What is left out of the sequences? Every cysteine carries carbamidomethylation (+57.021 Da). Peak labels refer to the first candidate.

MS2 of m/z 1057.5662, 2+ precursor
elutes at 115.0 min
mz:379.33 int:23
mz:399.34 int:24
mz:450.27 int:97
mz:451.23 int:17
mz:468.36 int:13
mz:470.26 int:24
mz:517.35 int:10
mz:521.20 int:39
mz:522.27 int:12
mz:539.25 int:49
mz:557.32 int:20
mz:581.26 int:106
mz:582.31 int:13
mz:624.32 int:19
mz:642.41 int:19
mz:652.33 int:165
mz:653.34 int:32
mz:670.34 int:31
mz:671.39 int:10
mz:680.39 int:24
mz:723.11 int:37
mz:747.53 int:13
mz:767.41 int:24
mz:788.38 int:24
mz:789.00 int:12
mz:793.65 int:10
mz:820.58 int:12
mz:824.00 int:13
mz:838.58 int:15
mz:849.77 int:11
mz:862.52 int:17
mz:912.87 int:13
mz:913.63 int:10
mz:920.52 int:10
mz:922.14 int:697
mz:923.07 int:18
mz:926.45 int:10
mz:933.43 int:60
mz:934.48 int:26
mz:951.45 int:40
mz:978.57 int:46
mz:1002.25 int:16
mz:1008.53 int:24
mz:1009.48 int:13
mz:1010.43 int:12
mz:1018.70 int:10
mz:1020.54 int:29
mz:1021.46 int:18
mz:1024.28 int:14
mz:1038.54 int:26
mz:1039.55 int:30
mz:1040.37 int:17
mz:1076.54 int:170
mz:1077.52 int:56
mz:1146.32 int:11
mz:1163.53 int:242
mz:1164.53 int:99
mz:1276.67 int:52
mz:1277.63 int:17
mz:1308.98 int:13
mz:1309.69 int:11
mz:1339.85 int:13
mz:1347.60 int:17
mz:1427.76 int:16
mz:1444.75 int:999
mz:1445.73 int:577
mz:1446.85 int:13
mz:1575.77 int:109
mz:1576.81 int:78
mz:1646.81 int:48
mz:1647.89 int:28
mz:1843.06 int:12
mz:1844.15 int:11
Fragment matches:
- b5-H2O, 450.27
- b5-H2O 13C, 451.23
- y5, 517.35
- b6-H2O, 521.20
- b6-H2O 13C, 522.27
- b6, 539.25
- b7-H2O, 652.33
- b7, 670.34
- b7 13C, 671.39
- y14 2+, 723.11
- b8, 767.41
- y15 2+, 788.38
- y18 2+, 922.14
- b10-H2O, 933.43
- b10, 951.45
- y19 2+, 978.57
- b11-H2O, 1020.54
- b11-H2O 13C, 1021.46
- b11, 1038.54
- y10, 1076.54
- y10 13C, 1077.52
- y11, 1163.53
- y11 13C, 1164.53
- y12, 1276.67
- y12 13C, 1277.63
- y14, 1444.75
- y14 13C, 1445.73
- y15, 1575.77
- y15 13C, 1576.81
- y16, 1646.81
- y16 13C, 1647.89
Peptide call: ASIPVAMPALSPTMTEGTIVK [confident]
Modifications: none; Error: +0.7 ppm; Bonds covered: 10 of 20; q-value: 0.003; Observed mass: 2113.118 Da; Cleavage: one end was not made by the enzyme

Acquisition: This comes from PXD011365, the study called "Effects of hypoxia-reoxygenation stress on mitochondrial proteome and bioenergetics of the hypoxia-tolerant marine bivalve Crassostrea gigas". The sample material stems from Magallana gigas. Sample details: material: gill mitochondria; extract: phosphoprotein-enriched mitochondrial proteins. enzyme=trypsin. Frag. method: CID. Fragment tolerance: 0.5 m/z.